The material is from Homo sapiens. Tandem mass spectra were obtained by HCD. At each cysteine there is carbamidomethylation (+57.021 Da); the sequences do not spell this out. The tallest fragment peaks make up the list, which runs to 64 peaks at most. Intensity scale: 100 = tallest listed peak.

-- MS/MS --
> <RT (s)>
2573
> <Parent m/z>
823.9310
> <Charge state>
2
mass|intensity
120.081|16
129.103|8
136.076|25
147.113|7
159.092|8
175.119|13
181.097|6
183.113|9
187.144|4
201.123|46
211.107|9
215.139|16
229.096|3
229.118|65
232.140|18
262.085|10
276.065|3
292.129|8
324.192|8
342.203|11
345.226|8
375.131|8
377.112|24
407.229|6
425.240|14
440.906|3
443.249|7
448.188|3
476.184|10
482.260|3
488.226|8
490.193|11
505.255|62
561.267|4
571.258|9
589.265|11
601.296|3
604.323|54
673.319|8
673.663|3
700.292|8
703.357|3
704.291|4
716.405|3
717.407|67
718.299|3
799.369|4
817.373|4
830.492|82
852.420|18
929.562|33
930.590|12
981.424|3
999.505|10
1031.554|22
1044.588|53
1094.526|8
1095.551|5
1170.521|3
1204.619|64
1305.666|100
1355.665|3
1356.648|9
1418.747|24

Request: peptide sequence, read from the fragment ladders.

The precursor at m/z 823.9310, charge 2+, has a neutral mass of 1645.847 Da.

Take water plus a proton (19.018) as the start and read the y series from the C-terminus:
y1 175.119: +156.101 = R
y2 232.140: +57.021 = G
y3 345.226: +113.086 = L/I
y4 505.255: +160.029 = C(+57.02)
y5 604.323: +99.068 = V
y6 717.407: +113.084 = L/I
y7 830.492: +113.085 = L/I
y8 929.562: +99.070 = V
y9 1044.588: +115.026 = D
y10 1204.619: +160.031 = C(+57.02)
y11 1305.666: +101.047 = T
y12 1418.747: +113.081 = L/I
From the last y ion up to MH+: 228.11 = possibly D + L/I, or E + V, or M + P (order not shown)

The b ladder begins at 1.007 (a proton) and is read from the N-terminus:
b2 229.118: +228.111 = possibly D + L/I, or E + V, or M + P (order not shown)
b3 342.203: +113.085 = L/I
b4 443.249: +101.046 = T
b? 817.373: +374.124 = an open gap

Together the steps give [gap 228.111]LTCDVLLVCLGR, with each open stretch written as its mass. Read L as L or I.

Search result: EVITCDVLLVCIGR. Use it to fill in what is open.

228.111: EV, 228.111 by calculation
Total: 1645.853 Da calculated, 1645.847 Da from the precursor.

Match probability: 99%
Labelled peaks: y(1) at 175.119; internal IT-CO at 187.144; a(2) at 201.123; b(2)-H2O at 211.107; internal IT at 215.139; b(2) at 229.118; y(2) at 232.140; internal TC at 262.085; internal CD at 276.065; b(3)-H2O at 324.192; b(3) at 342.203; y(3) at 345.226; internal CDV at 375.131; internal TCD at 377.112; b(4)-H2O at 425.240; b(4) at 443.249; internal TCDV at 476.184; y(4)-NH3 at 488.226; internal ITCD at 490.193; y(4) at 505.255; y(5) at 604.323; b(6)-H2O at 700.292; y(6) at 717.407; b(7)-H2O at 799.369; b(7) at 817.373; y(7) at 830.492; y(8) at 929.562; y(9) at 1044.588; y(10) at 1204.619; y(11) at 1305.666; y(12) at 1418.747